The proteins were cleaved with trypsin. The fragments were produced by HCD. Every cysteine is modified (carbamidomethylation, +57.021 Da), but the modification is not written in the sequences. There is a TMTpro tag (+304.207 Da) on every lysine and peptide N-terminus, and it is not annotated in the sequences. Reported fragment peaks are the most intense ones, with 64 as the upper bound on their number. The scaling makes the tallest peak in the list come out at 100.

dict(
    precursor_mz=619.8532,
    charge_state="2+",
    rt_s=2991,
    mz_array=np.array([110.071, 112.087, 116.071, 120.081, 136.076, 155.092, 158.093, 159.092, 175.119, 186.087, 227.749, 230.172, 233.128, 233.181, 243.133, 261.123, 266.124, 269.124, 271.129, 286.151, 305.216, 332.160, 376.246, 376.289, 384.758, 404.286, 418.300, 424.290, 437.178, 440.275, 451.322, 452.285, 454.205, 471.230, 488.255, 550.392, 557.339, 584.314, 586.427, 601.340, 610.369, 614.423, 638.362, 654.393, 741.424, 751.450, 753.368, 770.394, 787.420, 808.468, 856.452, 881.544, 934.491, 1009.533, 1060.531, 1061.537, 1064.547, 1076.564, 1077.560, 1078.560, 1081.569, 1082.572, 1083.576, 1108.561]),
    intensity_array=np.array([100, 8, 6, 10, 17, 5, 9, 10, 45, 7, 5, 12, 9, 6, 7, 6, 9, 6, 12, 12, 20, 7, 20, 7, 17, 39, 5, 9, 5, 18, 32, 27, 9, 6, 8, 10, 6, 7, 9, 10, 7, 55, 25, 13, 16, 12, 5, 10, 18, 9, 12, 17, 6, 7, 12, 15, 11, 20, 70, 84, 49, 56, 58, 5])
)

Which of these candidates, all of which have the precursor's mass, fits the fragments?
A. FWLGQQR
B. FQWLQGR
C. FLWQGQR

FWLGQQR, option A. Series b and y, matched ions: 8 for A, 3 for B and 5 for C.

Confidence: almost certain, 99%
Annotation: imm(R-NH3) 112.09, imm(F) 120.08, y(1)-NH3 158.09, imm(W) 159.09, y(1) 175.12, y(2)-NH3 286.15, intact tag 305.22, a(1) 424.29, b(1) 452.29, y(4)-NH3 471.23, y(4) 488.26, y(5)-NH3 584.31, y(5) 601.34, a(2) 610.37, b(2) 638.36, b(3) 751.45, y(6)-NH3 770.39, y(6) 787.42, b(4) 808.47